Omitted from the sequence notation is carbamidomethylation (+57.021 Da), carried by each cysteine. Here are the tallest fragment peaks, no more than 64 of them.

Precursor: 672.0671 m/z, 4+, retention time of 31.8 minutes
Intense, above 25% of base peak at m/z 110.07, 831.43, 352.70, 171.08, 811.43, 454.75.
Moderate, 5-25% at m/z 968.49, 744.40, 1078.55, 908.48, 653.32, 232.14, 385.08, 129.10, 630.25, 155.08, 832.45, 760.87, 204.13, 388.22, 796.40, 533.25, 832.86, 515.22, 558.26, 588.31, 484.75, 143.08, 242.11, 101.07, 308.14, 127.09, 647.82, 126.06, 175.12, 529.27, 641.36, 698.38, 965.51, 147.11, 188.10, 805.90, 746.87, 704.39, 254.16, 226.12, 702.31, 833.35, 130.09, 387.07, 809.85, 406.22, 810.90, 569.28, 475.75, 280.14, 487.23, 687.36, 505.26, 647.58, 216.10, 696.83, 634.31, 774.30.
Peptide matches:
* RPRQPS(+79.97)PSQSSDSQVHSGVQVEGR: 85%
Modifications: phosphorylation on S6; Precursor error: -0.9 ppm; Share of listed intensity explained: 45%; Residues the ladder does not order: R1-P2, R3-D12, S13-Q14, G18-V19, Q20-E22
Peak identities: 175.12 (y1), 232.14 (y2), 588.31 (y5), 744.40 (y7), 831.43 (y8), 968.49 (y9), 484.75 (y9++), 254.16 (b2), 702.31 (b12++), 809.85 (b14++), 475.75 (y9-H2O++), 704.39 (b6-H3PO4), 352.70 (b6-H3PO4++), 653.32 (b12-H3PO4++), 696.83 (b13-H3PO4++), 760.87 (b14-H3PO4++), 647.58 (p-H3PO4++++), 188.10 (int. SQ-CO), 216.10 (int. SQ), 226.12 (int. QP), 101.07 (imm Q), 110.07 (imm H), 647.82 (p-H3PO4++++ isotope)

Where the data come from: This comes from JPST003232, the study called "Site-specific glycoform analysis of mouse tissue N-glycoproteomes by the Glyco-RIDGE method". The sample analysed here came from Mus musculus. Protease for the digest: trypsin. The mass spectrometer used for acquisition was LTQ Orbitrap Velos.